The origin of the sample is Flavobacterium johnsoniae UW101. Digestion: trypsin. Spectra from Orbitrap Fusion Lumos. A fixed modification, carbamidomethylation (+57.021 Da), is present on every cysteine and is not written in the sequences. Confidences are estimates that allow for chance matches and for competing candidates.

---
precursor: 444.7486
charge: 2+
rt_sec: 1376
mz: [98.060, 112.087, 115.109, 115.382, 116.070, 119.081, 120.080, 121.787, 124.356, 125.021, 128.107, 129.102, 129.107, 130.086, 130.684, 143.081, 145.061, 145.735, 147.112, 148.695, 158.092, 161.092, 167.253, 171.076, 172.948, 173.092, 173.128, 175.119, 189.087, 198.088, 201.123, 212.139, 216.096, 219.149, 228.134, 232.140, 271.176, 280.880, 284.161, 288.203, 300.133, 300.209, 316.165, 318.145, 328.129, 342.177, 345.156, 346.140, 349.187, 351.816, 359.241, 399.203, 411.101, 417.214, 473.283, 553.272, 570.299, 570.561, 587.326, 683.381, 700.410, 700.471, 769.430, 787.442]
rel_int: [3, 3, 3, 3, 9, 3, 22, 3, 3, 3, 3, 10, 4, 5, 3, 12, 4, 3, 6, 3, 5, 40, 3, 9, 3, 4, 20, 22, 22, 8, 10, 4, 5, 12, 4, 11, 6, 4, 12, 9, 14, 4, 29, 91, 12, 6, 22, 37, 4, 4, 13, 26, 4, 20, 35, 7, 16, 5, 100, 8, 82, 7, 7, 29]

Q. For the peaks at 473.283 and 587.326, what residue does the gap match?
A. Delta = 114.043; match: asparagine (N) (residue mass 114.043).

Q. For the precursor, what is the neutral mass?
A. 887.483 Da, where the mass equals 2 times (m/z − 1.00728).

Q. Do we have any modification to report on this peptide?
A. Nope.

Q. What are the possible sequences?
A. TSLNNALR, high

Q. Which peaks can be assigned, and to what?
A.
* 175.119 = y1
* 288.203 = y2
* 359.241 = y3
* 473.283 = y4
* 587.326 = y5
* 700.410 = y6
* 787.442 = y7
* 189.087 = b2
* 158.092 = y1-17
* 271.176 = y2-17
* 570.299 = y5-17
* 683.381 = y6-17
* 769.430 = y7-18
* 171.076 = b2-18
* 284.161 = b3-18
* 161.092 = a2
* 173.128 = internal SL-28
* 201.123 = internal SL
* 228.134 = internal LN
* 342.177 = internal LNN
* 112.087 = R-17 immonium